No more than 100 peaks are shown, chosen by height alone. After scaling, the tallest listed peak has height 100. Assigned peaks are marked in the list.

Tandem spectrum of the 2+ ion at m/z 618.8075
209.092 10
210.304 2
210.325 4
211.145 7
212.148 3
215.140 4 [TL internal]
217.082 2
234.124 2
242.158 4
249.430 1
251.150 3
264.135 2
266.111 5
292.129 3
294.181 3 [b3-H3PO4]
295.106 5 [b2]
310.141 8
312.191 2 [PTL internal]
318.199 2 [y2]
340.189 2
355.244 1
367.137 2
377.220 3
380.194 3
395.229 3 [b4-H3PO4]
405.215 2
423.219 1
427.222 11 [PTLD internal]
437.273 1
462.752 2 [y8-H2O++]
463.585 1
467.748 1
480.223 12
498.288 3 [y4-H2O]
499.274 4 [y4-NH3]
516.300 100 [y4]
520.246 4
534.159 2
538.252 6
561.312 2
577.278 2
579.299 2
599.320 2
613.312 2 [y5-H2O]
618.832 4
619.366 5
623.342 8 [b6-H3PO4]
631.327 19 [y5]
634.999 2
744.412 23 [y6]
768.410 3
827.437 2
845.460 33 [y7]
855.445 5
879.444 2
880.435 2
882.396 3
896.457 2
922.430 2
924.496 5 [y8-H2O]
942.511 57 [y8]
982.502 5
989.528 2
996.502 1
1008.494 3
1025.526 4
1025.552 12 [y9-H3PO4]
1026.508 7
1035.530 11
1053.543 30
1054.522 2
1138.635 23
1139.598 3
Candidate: LT[Phospho]PTLDPTHR[Label:13C(6)]
Assignment confidence: firm, 99%
Other possibilities: none found
PTMs: phosphorylation on T2 and a heavy SILAC label on R10
Elemental formula: C44[13C]6H84N15O19P
Explained intensity: 57%
Species: Homo sapiens
Neutral mass: 1235.600 Da

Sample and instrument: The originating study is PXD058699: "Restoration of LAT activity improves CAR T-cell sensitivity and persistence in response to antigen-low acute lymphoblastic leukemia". Organism of origin: Homo sapiens. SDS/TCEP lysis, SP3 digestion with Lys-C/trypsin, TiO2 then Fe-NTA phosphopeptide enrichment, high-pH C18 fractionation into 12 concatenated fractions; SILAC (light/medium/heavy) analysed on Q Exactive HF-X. The protease here was trypsin. Instrument for these spectra: Q Exactive HF-X. Charge deconvolution was applied to those fragments whose charge was readable.